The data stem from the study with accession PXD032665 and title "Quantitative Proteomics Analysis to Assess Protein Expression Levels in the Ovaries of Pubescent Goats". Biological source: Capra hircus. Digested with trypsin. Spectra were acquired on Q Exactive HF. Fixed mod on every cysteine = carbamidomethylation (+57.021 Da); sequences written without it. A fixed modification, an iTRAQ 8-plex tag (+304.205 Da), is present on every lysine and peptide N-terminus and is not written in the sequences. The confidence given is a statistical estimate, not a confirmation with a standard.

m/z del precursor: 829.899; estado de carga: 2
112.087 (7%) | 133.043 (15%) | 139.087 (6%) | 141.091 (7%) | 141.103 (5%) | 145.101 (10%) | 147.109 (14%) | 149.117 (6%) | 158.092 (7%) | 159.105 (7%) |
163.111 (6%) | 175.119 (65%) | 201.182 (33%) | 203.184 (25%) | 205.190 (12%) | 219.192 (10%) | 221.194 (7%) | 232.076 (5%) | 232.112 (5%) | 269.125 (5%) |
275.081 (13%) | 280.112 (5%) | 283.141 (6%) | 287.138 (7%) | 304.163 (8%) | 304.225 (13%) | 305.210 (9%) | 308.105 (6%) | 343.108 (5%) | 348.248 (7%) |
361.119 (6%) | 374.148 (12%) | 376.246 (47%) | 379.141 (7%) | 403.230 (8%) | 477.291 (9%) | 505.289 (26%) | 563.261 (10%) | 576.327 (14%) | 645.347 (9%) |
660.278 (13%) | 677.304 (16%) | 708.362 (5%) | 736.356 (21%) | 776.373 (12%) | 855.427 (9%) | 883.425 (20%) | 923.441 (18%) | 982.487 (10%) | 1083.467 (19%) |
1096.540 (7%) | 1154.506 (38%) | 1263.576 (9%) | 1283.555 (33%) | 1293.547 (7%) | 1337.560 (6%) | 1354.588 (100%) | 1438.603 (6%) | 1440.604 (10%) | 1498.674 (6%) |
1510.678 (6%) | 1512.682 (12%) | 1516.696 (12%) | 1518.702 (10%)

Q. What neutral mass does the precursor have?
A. 1657.783 Da, found by subtracting 1.00728 from the m/z and multiplying the difference by 2.

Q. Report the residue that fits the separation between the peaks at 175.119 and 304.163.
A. The distance between the peaks is 129.044, which fits the residue mass of glutamate (E), 129.043.

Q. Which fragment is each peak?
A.
y1 +R: 175.119
y2 +E: 304.163
y3 +V: 403.230
y4 +C: 563.261
y5 +N: 677.304
y6 +V: 776.373
y7 +F: 923.441
y8 +C: 1083.467
y9 +A: 1154.506
y10 +E: 1283.555
b1 +A: 376.246
b2 +E: 505.289
b3 +A: 576.327
b4 +C: 736.356
b5 +F: 883.425
b6 +V: 982.487
b7 +N: 1096.540
y1-NH3: 158.092
y2-NH3: 287.138
y5-NH3: 660.278
a2: 477.291
a4: 708.362
AC internal: 232.076
NC internal: 275.081
CF-CO internal: 280.112
CF internal: 308.105
EAC-H2O internal: 343.108
EAC internal: 361.119
VNC internal: 374.148
ACF internal: 379.141
imm. R-NH3: 112.087
imm. C(cam): 133.043

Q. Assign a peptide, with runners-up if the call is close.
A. AEACFVNCVER (confidence 0.99)

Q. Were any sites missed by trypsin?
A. None.